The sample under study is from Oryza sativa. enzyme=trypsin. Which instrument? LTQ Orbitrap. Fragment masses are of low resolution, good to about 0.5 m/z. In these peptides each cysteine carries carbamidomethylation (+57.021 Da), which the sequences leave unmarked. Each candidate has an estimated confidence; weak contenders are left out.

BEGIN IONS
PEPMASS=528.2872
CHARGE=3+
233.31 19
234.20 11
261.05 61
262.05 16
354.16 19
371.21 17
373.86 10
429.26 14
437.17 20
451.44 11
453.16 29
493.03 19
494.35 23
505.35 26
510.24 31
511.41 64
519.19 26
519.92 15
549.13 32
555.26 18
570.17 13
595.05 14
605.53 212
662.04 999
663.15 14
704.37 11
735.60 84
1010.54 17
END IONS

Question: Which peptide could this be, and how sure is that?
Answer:
  LFLLSHPDVDDLAK - confident, 99%

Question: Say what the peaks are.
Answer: {"b2": 261.05, "b8-H2O(2+)": 453.16, "y9(2+)": 505.35, "y10(2+)": 549.13, "y11(2+)": 605.53, "y12(2+)": 662.04, "y13(2+)": 735.60}

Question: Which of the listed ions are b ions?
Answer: b2.